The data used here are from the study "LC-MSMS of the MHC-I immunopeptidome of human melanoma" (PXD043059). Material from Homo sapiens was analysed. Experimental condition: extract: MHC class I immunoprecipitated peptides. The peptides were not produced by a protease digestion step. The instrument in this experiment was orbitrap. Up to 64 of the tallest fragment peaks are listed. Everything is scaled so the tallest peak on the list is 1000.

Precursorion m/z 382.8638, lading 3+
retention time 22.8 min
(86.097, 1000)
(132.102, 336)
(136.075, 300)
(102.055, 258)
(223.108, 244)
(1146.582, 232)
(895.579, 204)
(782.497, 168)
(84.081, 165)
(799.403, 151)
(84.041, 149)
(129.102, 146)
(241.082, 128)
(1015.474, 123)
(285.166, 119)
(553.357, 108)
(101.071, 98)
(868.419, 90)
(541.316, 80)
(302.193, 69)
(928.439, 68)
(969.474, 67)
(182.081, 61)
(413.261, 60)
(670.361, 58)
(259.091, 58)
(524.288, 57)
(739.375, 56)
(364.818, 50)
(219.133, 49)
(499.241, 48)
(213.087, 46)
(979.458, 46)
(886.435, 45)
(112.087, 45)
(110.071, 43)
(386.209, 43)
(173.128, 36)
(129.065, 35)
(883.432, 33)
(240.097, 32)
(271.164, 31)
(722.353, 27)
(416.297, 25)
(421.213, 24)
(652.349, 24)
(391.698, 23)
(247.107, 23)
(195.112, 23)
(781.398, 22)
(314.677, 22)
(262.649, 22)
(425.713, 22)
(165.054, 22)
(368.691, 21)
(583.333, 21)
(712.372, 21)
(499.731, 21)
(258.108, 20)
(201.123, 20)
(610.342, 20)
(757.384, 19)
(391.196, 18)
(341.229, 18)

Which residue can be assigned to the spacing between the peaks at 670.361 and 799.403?
gap=129.042; residue=glutamate (E); residue mass=129.043

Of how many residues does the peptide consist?
Residue count: 9.

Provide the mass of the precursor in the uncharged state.
From (m/z − 1.00728) × 3 we get 1145.570 Da.

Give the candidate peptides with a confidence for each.
- RQKQEEESL | firm, 99%

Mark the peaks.
immonium K-17: 84.081
immonium L/I: 86.097
immonium Q: 101.071
immonium E: 102.055
immonium R-17: 112.087
y1: 132.102
y2-18: 201.123
y2: 219.133
int(QE-18): 240.097
int(EE-18): 241.082
int(QE): 258.108
int(EE): 259.091
b4-17^2+: 262.649
b4^2+: 271.164
b2: 285.166
b6-18^2+: 391.196
b3: 413.261
b8-18^2+: 499.241
b8-17^2+: 499.731
b4-17: 524.288
b4: 541.316
b5-18: 652.349
b5: 670.361
b6-18: 781.398
b6: 799.403
b7: 928.439
b8: 1015.474
Probably mixed in: SYLTKHKRI, 3+, precursor 382.56. Ions: y3 416.297, y4 553.357, y6 782.497, y7 895.579